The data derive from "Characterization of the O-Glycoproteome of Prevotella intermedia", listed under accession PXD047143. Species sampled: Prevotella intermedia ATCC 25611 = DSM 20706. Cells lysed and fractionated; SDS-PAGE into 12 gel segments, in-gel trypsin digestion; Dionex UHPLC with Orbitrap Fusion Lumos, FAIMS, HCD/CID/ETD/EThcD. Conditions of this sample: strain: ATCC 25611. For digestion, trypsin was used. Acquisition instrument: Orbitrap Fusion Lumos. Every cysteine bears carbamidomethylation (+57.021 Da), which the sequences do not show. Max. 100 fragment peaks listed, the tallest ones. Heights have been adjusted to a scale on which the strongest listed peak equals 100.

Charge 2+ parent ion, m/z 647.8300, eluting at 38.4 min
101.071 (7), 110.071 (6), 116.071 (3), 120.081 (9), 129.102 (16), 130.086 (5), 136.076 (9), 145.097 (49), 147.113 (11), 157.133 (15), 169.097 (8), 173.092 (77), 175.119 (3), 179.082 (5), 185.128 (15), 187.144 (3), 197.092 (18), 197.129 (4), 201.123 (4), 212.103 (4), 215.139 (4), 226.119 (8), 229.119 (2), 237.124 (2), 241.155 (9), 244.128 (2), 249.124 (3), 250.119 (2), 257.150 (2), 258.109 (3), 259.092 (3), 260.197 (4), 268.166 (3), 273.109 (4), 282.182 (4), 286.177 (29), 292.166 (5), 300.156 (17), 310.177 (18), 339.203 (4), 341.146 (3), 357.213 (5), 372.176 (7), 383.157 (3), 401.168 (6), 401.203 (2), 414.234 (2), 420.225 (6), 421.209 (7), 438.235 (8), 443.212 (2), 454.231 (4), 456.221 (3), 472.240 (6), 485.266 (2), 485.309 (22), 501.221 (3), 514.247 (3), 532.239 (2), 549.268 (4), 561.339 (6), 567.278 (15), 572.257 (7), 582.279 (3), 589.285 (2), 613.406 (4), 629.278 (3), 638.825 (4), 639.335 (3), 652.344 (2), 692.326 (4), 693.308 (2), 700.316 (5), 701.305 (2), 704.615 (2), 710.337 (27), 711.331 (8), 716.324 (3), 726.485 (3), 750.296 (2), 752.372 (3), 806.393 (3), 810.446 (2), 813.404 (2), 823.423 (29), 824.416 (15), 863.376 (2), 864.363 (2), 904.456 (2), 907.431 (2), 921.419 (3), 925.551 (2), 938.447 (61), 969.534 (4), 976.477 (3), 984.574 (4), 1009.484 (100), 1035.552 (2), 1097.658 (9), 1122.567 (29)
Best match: ATLDFLDLDSGK
Estimated confidence: 90%
Monoisotopic mass: 1293.6452 Da; Share of listed intensity explained: 38%; Bond coverage: 4 of 11; Order taken from the database: A1-T2, F5-G11
Interpreted peaks:
ion	m/z
immonium F	120.081
y1-H2O	129.102
y1-NH3	130.086
a2	145.097
y1	147.113
b2	173.092
b3-H2O	268.166
b3	286.177
b4	401.203
prec-H2O²⁺	638.825
y9	1009.484
y10	1122.567